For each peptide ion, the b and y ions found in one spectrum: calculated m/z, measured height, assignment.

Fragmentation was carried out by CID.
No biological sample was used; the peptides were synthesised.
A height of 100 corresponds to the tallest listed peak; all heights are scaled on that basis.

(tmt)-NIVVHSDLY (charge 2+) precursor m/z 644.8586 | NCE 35
(295.165, 2) y2
(396.750, 10) b5++
(440.266, 9) b6++
(457.297, 3) b2
(497.224, 5) y4
(497.780, 100) b7++
(554.322, 76) b8++
(556.366, 12) b3
(634.283, 7) y5
(655.434, 18) b4
(733.352, 3) y6
(792.493, 9) b5
(879.525, 1) b6

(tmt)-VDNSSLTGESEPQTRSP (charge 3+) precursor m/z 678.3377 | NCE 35
(203.103, 2) y2
(329.239, 1) b1
(343.185, 10) y6++
(359.204, 4) y3
(444.266, 2) b2
(451.222, 2) y8++
(460.251, 7) y4
(515.744, 2) y9++
(544.254, 2) y10++
(558.308, 5) b3
(588.310, 3) y5
(594.778, 3) y11++
(645.341, 16) b4
(651.320, 5) y12++
(685.363, 20) y6
(732.373, 3) b5
(814.405, 6) y7
(845.457, 13) b6
(852.887, 2) y16++
(901.437, 5) y8
(915.955, 63) b15++
(946.504, 9) b7
(959.471, 100) b16++
(1003.526, 3) b8
(1087.501, 1) y10
(1132.568, 4) b9
(1348.643, 6) b11

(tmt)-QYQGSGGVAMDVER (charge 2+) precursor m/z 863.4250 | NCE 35
(304.162, 4) y2
(358.229, 45) b1
(403.230, 62) y3
(518.257, 15) y4
(521.292, 21) b2
(603.283, 4) y12++
(649.351, 47) b3
(684.814, 2) y13++
(706.372, 15) b4
(720.334, 21) y6
(793.404, 17) b5
(819.403, 17) y7
(850.426, 11) b6
(876.424, 9) y8
(907.447, 23) b7
(933.446, 15) y9
(1006.516, 40) b8
(1020.478, 13) y10
(1077.553, 72) b9
(1205.558, 15) y12
(1208.593, 23) b10
(1323.620, 100) b11
(1368.621, 43) y13
(1422.688, 13) b12
(1551.731, 38) b13

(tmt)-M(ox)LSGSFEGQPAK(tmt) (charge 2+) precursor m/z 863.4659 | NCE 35
(376.276, 33) y1
(377.206, 17) b1
(490.290, 8) b2
(544.366, 100) y3
(729.446, 50) y5
(997.486, 25) b7
(1005.557, 17) y7
(1149.610, 25) y9
(1182.566, 42) b9
(1236.642, 25) y10
(1349.726, 17) y11
(1350.656, 17) b11

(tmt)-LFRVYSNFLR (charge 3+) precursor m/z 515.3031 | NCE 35
(175.119, 24) y1
(288.203, 5) y2
(323.716, 29) b3++
(343.254, 15) b1
(373.250, 4) b4++
(400.208, 2) y6++
(435.271, 10) y3
(454.781, 5) b5++
(490.323, 13) b2
(498.297, 7) b6++
(527.793, 1) y8++
(549.314, 18) y4
(555.319, 83) b7++
(601.327, 18) y9++
(628.853, 100) b8++
(636.346, 41) y5
(685.395, 62) b9++
(799.410, 26) y6
(898.478, 16) y7
(908.556, 1) b5
(1109.630, 4) b7
(1256.699, 6) b8

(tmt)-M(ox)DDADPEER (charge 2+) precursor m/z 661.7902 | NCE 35
(304.162, 9) y2
(492.233, 3) b2
(530.257, 100) y4
(607.260, 9) b3
(645.284, 3) y5
(716.321, 9) y6
(793.324, 64) b5
(831.348, 4) y7
(1019.419, 4) b7
(1148.462, 1) b8

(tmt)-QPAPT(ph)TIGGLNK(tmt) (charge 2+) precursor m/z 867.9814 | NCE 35
(358.229, 100) b1
(376.276, 38) y1
(415.768, 5) y6++
(455.282, 10) b2
(490.319, 24) y2
(526.319, 70) b3
(556.799, 13) y8++
(603.403, 10) y3
(605.326, 5) y9++
(623.371, 13) b4
(640.844, 39) y10++
(660.424, 20) y4
(689.371, 29) y11++
(717.446, 69) y5
(804.385, 50) b5
(830.530, 33) y6
(905.433, 3) b6
(931.577, 91) y7
(1018.517, 12) b7
(1075.539, 8) b8
(1112.591, 24) y8
(1132.560, 4) b9
(1209.644, 37) y9
(1245.644, 8) b10
(1280.681, 44) y10
(1359.687, 16) b11
(1377.734, 90) y11